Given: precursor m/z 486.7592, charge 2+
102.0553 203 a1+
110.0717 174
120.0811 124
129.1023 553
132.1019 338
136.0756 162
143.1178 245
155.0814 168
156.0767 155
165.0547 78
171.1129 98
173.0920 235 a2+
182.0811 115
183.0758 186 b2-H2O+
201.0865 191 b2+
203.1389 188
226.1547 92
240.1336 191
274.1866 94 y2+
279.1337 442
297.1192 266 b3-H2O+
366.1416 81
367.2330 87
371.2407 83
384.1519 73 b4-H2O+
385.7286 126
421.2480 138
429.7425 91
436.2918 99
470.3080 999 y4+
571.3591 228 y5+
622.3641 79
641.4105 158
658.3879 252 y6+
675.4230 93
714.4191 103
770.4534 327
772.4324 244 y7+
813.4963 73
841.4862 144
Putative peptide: EANSTPVRV, probability 99%
Precursor error: +0.2 ppm
Share of listed intensity explained: 38%
Bonds covered: 5 of 8
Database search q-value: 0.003
Protein match: Isoform 2 of Pleckstrin homology domain-containing family B member 1 (PLEKHB1, Q9UF11-2)
Neutral mass: 971.504 Da
Cleavage: one end was not made by the enzyme

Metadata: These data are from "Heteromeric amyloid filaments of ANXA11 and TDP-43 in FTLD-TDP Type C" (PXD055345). In terms of species, the sample is from Homo sapiens. Experimental condition: material: prefrontal cortex, sarkosyl-insoluble filament extract; clinical group: FTLD-TDP type C; extract: sarkosyl-insoluble, chymotrypsin digest; fraction: 1. The peptides result from digestion with chymotrypsin. Instrument: Q Exactive Plus (fragmentation by HCD).